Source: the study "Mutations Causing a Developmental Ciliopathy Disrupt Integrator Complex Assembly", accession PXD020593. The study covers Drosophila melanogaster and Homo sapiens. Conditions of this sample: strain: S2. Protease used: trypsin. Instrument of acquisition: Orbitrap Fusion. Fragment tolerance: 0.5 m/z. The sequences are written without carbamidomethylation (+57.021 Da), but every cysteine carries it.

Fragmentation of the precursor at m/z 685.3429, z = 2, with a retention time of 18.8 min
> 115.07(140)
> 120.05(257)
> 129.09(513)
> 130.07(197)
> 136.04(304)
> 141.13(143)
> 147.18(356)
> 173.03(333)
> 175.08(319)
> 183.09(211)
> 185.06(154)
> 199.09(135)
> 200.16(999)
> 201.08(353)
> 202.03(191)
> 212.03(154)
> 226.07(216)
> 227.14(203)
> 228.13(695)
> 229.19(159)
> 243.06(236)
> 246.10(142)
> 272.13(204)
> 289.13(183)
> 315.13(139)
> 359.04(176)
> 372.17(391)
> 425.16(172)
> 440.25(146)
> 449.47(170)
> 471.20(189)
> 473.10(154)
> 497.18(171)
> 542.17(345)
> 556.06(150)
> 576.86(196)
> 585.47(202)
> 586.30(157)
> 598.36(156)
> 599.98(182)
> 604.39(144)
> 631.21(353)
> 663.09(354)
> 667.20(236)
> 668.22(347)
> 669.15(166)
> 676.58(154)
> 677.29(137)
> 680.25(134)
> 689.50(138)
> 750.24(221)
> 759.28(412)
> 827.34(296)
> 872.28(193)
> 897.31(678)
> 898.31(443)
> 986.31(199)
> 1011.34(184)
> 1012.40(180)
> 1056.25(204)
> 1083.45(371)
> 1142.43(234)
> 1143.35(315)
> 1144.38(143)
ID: NIMNPAEEVGPAK
P(correct): 99%
PTMs: none
Molecular formula: C58H96N16O20S
Monoisotopic mass: 1368.6708 Da
Precursor mass error: +0.4 ppm
Share of listed intensity explained: 34%
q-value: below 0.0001
Protein's organism: Drosophila melanogaster
Annotated peaks: 129.09: y(1)-H2O, 147.18: y(1), 200.16: a(2), 228.13: b(2), 315.13: y(3), 359.04: b(3), 372.17: y(4), 449.47: y(9)++, 471.20: y(5), 473.10: b(4), 676.58: precursor-H2O++, 897.31: y(9), 898.31: y(9) M+1, 1011.34: y(10), 1142.43: y(11)